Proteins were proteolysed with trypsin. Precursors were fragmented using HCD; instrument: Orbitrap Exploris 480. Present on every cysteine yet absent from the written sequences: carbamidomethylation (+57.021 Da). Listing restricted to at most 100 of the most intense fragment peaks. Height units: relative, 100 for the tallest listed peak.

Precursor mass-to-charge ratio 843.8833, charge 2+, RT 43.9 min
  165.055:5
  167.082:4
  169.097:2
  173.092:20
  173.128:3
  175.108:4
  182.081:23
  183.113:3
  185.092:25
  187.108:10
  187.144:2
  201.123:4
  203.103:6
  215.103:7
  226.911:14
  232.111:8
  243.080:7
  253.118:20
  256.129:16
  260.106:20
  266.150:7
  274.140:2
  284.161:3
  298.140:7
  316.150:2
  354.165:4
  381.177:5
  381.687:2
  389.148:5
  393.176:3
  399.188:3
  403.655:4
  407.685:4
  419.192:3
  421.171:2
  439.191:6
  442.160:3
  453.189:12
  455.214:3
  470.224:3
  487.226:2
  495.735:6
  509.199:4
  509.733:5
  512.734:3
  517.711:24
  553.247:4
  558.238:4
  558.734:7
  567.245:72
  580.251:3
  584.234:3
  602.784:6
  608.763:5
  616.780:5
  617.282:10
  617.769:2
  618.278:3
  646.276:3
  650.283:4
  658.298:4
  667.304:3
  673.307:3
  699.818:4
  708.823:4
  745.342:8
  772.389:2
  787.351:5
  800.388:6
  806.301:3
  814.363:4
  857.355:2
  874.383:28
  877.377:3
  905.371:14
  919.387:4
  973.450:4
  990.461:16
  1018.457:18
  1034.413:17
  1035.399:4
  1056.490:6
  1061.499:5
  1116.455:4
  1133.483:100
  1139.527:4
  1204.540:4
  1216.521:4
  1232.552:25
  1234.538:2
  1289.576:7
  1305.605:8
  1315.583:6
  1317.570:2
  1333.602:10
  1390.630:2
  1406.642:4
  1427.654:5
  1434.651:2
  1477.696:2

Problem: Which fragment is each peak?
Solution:
m/z 173.09: TA internal
m/z 173.13: VT-CO internal
m/z 175.11: TT-CO internal
m/z 182.08: y1
m/z 183.11: VT-H2O internal
m/z 185.09: TT-H2O internal
m/z 187.11: DV-CO internal
m/z 201.12: VT internal
m/z 203.10: TT internal
m/z 215.10: DV internal
m/z 232.11: a2
m/z 253.12: y2
m/z 256.13: TTA-H2O internal
m/z 260.11: b2
m/z 274.14: TTA internal
m/z 298.14: DVT-H2O internal
m/z 316.15: DVT internal
m/z 354.17: y3
m/z 389.15: CID internal
m/z 453.19: b7^2
m/z 455.21: y4
m/z 509.73: b8^2
m/z 558.24: b9-H2O^2
m/z 558.73: b9-NH3^2
m/z 567.25: b9^2
m/z 616.78: b10^2
m/z 617.28: b5
m/z 658.30: b11-H2O^2
m/z 667.30: b11^2
m/z 708.82: b12-H2O^2
m/z 745.34: b6
m/z 877.38: a7
m/z 905.37: b7
m/z 990.46: a8
m/z 1018.46: b8
m/z 1116.46: b9-NH3
m/z 1133.48: b9
m/z 1232.55: b10
m/z 1305.61: a11
m/z 1315.58: b11-H2O
m/z 1333.60: b11
m/z 1427.65: y12
m/z 1434.65: b12

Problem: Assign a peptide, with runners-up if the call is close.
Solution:
1) VCSNRQCIDVTTAY (99%)

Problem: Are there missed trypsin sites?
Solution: Total missed: 1 (after R5).